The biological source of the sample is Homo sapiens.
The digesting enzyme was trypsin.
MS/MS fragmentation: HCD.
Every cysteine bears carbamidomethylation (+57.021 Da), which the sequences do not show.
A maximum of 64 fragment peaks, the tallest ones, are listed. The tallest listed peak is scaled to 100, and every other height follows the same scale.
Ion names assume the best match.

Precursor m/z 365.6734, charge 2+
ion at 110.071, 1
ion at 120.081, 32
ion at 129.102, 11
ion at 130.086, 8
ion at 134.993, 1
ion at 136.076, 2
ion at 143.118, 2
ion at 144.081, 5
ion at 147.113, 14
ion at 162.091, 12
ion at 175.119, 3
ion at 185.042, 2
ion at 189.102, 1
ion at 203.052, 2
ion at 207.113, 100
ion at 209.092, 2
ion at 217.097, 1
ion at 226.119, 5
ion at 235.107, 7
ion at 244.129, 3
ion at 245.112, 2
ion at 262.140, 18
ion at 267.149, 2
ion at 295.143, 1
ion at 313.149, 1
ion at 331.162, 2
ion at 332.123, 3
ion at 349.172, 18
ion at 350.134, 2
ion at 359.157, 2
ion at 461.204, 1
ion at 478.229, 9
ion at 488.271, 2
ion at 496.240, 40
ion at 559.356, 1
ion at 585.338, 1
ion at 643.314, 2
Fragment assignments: 120.081 (immonium F) | 129.102 (y1-18) | 130.086 (y1-17) | 147.113 (y1) | 207.113 (a2) | 217.097 (b2-18) | 235.107 (b2) | 244.129 (y2-18) | 245.112 (y2-17) | 262.140 (y2) | 267.149 (int(FF-28)) | 295.143 (int(FF)) | 313.149 (y5-18^2) | 331.162 (y3-18) | 332.123 (int(FSD-18)) | 349.172 (y3) | 350.134 (int(FSD)) | 478.229 (y4-18) | 496.240 (y4) | 643.314 (y5)
Ranking: {"SFFSDK": 0.99}
Elemental formula: C34H47N7O11; Monoisotopic mass: 729.3334 Da; Bond coverage: 5 of 5; Neutral mass: 729.332 Da; Residues the ladder does not order: none